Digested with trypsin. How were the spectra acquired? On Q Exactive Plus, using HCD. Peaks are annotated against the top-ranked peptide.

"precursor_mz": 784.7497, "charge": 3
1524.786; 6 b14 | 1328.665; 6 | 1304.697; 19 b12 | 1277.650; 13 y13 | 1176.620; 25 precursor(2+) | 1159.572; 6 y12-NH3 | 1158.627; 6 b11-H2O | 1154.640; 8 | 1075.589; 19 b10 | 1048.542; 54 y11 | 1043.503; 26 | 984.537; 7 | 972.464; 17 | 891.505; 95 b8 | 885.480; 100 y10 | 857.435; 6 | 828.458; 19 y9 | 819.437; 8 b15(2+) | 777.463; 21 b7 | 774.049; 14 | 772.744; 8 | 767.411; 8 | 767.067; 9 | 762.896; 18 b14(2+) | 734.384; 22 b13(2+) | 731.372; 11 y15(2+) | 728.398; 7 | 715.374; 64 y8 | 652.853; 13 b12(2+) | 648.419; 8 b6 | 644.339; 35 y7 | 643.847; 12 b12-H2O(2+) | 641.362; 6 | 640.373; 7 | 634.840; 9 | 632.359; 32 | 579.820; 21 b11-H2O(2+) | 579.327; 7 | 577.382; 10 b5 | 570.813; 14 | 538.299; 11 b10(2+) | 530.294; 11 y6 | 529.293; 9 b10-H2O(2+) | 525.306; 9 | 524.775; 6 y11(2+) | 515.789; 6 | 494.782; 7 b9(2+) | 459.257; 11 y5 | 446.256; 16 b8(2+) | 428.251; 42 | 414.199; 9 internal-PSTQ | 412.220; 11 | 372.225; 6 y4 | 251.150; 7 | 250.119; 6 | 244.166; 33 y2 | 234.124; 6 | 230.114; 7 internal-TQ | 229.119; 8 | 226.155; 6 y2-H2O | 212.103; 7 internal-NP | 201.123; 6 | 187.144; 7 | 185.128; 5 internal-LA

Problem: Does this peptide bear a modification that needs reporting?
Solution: No modifications to list.

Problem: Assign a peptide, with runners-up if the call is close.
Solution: RPPLLAENPSTQYGIANASGAPK 0.99

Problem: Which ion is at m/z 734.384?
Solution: m/z: 734.384 | Ion: b13(2+) | Description: the first 13 residues (RPPLLAENPSTQY), charge 2+

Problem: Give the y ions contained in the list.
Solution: y2, y4, y5, y6, y7, y8, y9, y10, y11, y13 and y15.